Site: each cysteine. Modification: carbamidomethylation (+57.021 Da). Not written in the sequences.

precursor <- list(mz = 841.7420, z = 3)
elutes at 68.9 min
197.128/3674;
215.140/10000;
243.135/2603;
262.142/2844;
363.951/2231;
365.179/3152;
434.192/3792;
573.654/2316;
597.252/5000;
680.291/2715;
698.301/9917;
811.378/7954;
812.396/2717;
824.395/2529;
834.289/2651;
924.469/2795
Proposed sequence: EISAEEANKINDADVIITYGDDK (highly likely, 90%)
Modified residues: none
Molecular formula: C107H171N27O43
Error: +0.7 ppm
Share of listed intensity explained: 71%
Bond coverage: 7 of 22
Protein's organism: Streptococcus pneumoniae
Neutral mass: 2522.204 Da
Residues the ladder does not order: E1-I2, S3-V15, G20-D21, D22-K23
Annotated peaks:
  262.142 y2
  434.192 y4
  597.252 y5
  698.301 y6
  811.378 y7
  924.469 y8
  243.135 b2
  680.291 y6-H2O
  215.140 a2

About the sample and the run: Organisms in this study: Streptococcus pneumoniae TIGR4 and Streptococcus pneumoniae D39. Experimental condition: strain: TIGR4; genotype: wild type; material: cell lysate; extract: size-exclusion fractions 4-5, >10 kDa, SDS-PAGE band. For digestion, trypsin was used. Measurements were performed with Q Exactive HF as the instrument.